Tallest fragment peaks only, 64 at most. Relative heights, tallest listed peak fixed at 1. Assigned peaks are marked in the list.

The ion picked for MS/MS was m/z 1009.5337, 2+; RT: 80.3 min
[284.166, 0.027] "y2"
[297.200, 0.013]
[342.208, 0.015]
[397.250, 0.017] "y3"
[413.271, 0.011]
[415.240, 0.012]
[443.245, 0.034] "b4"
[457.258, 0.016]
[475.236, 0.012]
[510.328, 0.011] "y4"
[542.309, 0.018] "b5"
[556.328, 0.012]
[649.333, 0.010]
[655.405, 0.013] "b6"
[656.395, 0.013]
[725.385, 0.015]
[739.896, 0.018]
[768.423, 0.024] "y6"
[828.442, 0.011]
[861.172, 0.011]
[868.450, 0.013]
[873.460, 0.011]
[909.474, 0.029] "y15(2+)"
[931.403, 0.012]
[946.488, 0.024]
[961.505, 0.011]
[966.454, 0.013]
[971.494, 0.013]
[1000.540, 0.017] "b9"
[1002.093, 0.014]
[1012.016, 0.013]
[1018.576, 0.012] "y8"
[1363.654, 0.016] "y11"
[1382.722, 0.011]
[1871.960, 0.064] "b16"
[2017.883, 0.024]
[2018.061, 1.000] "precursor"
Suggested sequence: VTLEVIDTEHLEELLHK
Match confidence: secure
Alternative assignments: none close
PTMs: none | Molecular formula: C90H148N22O30 | Monoisotopic mass: 2017.0732 Da | Mass error: -10.1 ppm | Cleavages seen: 10 of 16 | From protein: Semaphorin 3A (SEMA3A, A0A3Q1MQE8)

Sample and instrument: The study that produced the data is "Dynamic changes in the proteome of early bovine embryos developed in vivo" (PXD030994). Sample organism: Bos taurus. Embryo pools lysed, reduced, alkylated and Trypsin/LysC digested with PreOmics iST kit; one embryo-equivalent (~300 ng) on Aurora C18 nanoLC column, 120 min gradient, timsTOF Pro DDA-PASEF; spectral counting quantification. Recorded for this sample: strain: Holstein (donor dams); material: pooled embryos; setting: developed in vivo; time: 8-12 cell stage. Proteins were proteolysed with trypsin. Tandem mass spectra were obtained on timsTOF Pro.